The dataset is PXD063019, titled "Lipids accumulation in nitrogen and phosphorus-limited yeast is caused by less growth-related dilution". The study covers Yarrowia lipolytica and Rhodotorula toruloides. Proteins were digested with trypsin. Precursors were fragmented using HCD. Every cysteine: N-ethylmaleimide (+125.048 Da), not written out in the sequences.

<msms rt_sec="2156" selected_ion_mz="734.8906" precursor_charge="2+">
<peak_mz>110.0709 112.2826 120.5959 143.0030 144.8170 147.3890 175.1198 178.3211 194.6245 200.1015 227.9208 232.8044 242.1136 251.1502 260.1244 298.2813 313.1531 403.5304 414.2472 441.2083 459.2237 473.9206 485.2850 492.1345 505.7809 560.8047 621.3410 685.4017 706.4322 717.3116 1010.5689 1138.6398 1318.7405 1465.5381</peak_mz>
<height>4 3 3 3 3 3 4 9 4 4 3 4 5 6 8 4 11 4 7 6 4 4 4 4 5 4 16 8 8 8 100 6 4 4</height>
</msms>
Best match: SATAQPVETVAAPAR [99%]
Formula: C62H105N19O22; Theoretical neutral mass: 1467.7682 Da; Precursor error: -1.0 ppm; Cleavages seen: 7 of 14; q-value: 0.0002
Assignments:
y1	175.12
y4	414.25
y5	485.29
y7	685.40
y10	1010.57
y10++	505.78
y11	1138.64
b3	260.12
b5	459.22
y11-H2O++	560.80
b3-H2O	242.11
b4-H2O	313.15
b5-H2O	441.21